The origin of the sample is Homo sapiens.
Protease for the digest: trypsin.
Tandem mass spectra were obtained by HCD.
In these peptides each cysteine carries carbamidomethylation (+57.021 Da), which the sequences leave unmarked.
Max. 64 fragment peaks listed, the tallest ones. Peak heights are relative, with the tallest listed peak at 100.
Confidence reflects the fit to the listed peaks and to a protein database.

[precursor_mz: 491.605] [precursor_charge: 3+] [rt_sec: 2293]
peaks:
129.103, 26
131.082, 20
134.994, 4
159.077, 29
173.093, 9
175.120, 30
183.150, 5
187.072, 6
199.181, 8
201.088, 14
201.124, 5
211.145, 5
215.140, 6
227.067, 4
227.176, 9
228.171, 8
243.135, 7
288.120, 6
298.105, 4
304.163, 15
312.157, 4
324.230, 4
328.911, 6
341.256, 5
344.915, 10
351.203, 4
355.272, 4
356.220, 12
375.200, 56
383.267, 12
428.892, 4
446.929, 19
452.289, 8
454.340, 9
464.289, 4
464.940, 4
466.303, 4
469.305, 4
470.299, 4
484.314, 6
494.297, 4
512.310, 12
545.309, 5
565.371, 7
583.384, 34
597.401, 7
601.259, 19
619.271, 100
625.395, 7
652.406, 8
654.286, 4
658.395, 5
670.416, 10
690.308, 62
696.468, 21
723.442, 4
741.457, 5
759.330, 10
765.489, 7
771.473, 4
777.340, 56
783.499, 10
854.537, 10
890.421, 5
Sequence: VKLLEISAEDAER
Confidence: 0.98
Lower-ranked matches: none
Mods: none
Molecular formula: C63H109N17O23
Intensity explained: 76%
Bonds covered: 10 of 12
Organism: Homo sapiens
Measured neutral mass: 1471.793 Da
Fragment ions: 131.082 is internal SA-CO, 159.077 is internal SA, 173.093 is internal AE-CO, 175.120 is y(1), 187.072 is internal DA, 199.181 is internal LL-CO, 201.088 is internal AE, 201.124 is internal IS, 211.145 is b(2)-NH3, 215.140 is internal LE-CO, 227.176 is internal LL, 228.171 is b(2), 243.135 is internal LE, 288.120 is internal SAE, 304.163 is y(2), 324.230 is b(3)-NH3, 341.256 is b(3), 355.272 is internal KLL, 356.220 is internal LLE, 375.200 is y(3), 454.340 is b(4), 469.305 is internal LLEI, 484.314 is internal KLLE, 565.371 is b(5)-H2O, 583.384 is b(5), 601.259 is y(5)-H2O, 619.271 is y(5), 690.308 is y(6), 696.468 is b(6), 759.330 is y(7)-H2O, 765.489 is b(7)-H2O, 777.340 is y(7), 783.499 is b(7), 854.537 is b(8), 890.421 is y(8)